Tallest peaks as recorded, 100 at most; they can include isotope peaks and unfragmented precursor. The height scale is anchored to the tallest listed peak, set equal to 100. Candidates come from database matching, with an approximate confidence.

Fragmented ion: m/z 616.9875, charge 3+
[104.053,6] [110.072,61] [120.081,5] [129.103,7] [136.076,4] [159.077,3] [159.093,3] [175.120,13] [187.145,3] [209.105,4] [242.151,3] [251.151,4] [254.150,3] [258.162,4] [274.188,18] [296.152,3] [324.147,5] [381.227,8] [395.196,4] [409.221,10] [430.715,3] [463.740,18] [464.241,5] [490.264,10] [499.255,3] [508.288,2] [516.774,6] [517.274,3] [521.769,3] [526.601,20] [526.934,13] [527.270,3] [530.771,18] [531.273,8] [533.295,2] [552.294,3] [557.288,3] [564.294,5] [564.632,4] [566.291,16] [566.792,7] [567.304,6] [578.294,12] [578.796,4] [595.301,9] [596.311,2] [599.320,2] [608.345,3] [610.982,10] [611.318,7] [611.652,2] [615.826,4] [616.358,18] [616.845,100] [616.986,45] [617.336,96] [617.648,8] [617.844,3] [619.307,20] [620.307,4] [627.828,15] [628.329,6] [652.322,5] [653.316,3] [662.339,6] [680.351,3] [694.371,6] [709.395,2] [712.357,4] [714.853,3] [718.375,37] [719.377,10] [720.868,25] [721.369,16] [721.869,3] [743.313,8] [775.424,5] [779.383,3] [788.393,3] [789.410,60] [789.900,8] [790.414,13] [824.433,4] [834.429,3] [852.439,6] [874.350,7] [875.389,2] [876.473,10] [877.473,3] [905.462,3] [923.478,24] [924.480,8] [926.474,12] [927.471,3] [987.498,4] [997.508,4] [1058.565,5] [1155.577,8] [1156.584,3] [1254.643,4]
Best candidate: GTLHWVSAAHAVESEVR, probability 0.99
PTMs: none | Elemental formula: C81H125N25O25 | Calculated monoisotopic mass: 1847.9278 Da | Intensity explained: 65% | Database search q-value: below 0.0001 | Species: Nitratidesulfovibrio vulgaris | Observed mass: 1847.941 Da | Residues the ladder does not order: G1-T2, S7-A8, S14-E15
Labelled peaks: 175.12 is y1 | 274.19 is y2 | 490.26 is y4 | 619.31 is y5 | 718.38 is y6 | 789.41 is y7 | 926.47 is y8 | 463.74 is y8^2 | 997.51 is y9 | 499.26 is y9^2 | 1155.58 is y11 | 578.29 is y11^2 | 1254.64 is y12 | 627.83 is y12^2 | 720.87 is y13^2 | 526.60 is y14^3 | 564.29 is y15^3 | 159.08 is b2 | 409.22 is b4 | 595.30 is b5 | 694.37 is b6 | 852.44 is b8 | 923.48 is b9 | 530.77 is b10^2 | 566.29 is b11^2 | 680.35 is b13^2 | 712.36 is y13-NH3^2 | 254.15 is b3-H2O | 834.43 is b8-H2O | 905.46 is b9-H2O | 521.77 is b10-H2O^2 | 557.29 is b11-H2O^2 | 714.85 is b14-H2O^2 | 779.38 is b15-H2O^2 | 381.23 is a4 | 567.30 is a5 | 610.98 is p-H2O^3 | 616.99 is p^3 | 209.11 is int AH | 251.15 is int LH | 296.15 is int HW-CO | 324.15 is int HW | 110.07 is H immonium | 159.09 is W immonium | 464.24 is y8^2 iso1 | 526.93 is y14^3 iso1 | 527.27 is y14^3 iso2 | 531.27 is b10^2 iso1 | 564.63 is y15^3 iso1 | 566.79 is b11^2 iso1 | 578.80 is y11^2 iso1 | 611.32 is p-H2O^3 iso1 | 611.65 is p-H2O^3 iso2 | 620.31 is y5 iso1 | 628.33 is y12^2 iso1 | 719.38 is y6 iso1 | 721.37 is y13^2 iso1 | 721.87 is y13^2 iso2 | 790.41 is y7 iso1 | 924.48 is b9 iso1 | 927.47 is y8 iso1 | 1156.58 is y11 iso1
Likely also present: AAGHDYQMVTLEDVTAK, 3+, precursor 616.97. Ions: 533.30 is y5 | 662.34 is y6 | 743.31 is b7 | 775.42 is y7 | 874.35 is b8 | 876.47 is y8

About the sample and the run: The study covers Nitratidesulfovibrio vulgaris str. Hildenborough and Methanococcus maripaludis S2. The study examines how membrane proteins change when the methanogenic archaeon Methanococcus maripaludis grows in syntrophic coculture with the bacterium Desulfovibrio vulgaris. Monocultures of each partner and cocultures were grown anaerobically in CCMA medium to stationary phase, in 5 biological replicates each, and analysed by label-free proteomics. The sample: material: whole cells; medium: CCMA medium, anaerobic, 37 °C; time: stationary phase. Digestion of the proteins employed trypsin. Which instrument and fragmentation? Orbitrap Exploris 480 and HCD.